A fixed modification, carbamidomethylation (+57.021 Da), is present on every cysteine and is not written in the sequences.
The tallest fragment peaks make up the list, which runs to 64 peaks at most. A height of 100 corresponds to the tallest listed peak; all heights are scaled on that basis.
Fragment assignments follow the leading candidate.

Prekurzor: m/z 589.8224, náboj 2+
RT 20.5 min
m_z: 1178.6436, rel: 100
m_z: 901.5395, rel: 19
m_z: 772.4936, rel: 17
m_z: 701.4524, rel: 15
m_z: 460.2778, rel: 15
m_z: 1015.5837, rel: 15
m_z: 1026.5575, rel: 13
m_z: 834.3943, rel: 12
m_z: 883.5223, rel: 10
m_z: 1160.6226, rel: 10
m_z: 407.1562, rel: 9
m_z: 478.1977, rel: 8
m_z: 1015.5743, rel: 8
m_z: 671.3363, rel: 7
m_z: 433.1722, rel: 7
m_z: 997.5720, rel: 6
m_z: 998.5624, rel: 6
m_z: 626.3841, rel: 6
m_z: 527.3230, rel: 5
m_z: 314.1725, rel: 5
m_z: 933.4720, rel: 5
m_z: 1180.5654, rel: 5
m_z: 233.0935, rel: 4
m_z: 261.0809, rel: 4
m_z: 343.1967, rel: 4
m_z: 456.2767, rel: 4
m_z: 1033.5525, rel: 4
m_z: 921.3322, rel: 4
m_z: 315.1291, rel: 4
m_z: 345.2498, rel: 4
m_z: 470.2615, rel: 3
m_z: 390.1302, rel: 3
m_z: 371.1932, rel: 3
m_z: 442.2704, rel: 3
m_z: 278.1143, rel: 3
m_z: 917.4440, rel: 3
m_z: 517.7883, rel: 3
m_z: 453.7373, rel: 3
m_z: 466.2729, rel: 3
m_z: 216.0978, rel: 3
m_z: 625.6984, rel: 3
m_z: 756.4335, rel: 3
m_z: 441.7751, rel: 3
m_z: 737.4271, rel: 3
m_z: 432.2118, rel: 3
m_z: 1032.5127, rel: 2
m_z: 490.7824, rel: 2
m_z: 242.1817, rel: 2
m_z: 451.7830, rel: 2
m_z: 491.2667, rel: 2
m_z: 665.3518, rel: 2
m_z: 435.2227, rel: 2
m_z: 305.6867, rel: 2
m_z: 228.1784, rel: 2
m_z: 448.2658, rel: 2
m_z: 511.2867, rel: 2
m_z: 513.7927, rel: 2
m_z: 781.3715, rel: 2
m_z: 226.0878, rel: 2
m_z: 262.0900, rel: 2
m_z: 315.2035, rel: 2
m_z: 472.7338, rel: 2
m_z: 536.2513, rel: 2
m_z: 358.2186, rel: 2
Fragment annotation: y3 (345.2498), y4 (460.2778), y6 (701.4524), y7 (772.4936), y8 (901.5395), y9 (1015.5743), b2 (278.1143), b3 (407.1562), b4 (478.1977), b7 (834.3943), b8 (933.4720), y4-H2O (442.2704), y8-H2O (883.5223), y9-H2O (997.5720), y9-NH3 (998.5624), b3-NH3 (390.1302), parent (1178.6436), EAL internal (314.1725), NEA internal (315.1291), KDV internal (343.1967)
Peptide: YNEALKDVVK (0.99)
Elemental formula: C53H87N13O17; Monoisotopic mass: 1177.6343 Da; Precursor mass error: -3.4 ppm; Source protein: DegT/DnrJ/EryC1/StrS family protein (BruAb1_1588, Q57BS1); Residues: 266-275; Precursor neutral mass: 1177.630 Da; Order not fixed by the main ion series: L5-K6, V9-K10

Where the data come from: Organism(s): Brucella abortus. Conditions of this sample: material: cell lysate; extract: Strep-tag affinity pull-down of MpcA (MagStrep XT beads). Digest: trypsin. Instrument = timsTOF Pro.